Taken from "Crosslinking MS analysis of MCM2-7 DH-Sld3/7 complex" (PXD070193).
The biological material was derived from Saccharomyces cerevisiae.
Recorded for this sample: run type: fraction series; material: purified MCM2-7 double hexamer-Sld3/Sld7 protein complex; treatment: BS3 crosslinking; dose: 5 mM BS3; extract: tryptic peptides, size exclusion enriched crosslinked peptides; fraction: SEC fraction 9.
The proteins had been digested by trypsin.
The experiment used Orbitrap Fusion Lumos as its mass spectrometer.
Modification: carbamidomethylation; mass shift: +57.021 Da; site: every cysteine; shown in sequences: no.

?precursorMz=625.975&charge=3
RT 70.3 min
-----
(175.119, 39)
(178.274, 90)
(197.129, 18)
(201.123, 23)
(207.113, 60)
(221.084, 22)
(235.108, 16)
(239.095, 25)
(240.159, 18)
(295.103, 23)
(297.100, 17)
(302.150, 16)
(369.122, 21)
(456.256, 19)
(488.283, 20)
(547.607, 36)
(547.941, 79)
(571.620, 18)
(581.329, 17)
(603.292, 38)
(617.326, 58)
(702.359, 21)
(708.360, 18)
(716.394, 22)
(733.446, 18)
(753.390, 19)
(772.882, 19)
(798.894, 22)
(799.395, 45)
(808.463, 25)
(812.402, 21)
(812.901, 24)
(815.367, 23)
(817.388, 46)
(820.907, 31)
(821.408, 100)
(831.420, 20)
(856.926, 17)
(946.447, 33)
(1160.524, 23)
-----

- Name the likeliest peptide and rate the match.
  RLADM[Oxidation]VDIDDVEEALR
Confidence: confident
Other candidates: none in contention

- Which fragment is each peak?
  617.326 (y5+); 817.388 (b7+); 175.119 (y1+); 603.292 (b5+); 946.447 (y8+); 1160.524 (b10+); 716.394 (y6+); 702.359 (b6+); 488.283 (y4+); 831.420 (y7+); 456.256 (b4+); 753.390 (b7-CH4SO+); 302.150 (b5++)

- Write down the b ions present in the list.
  b4, b5, b6, b7 and b10.

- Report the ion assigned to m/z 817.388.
  The ion observed at m/z 817.388 is b7+. It represents the first 7 residues (RLADMVD), charge 1+.

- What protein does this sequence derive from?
  DNA replication licensing factor MCM7 (MCM7, P38132), residues 703 to 718.

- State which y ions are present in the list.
  y1, y4, y5, y6, y7 and y8.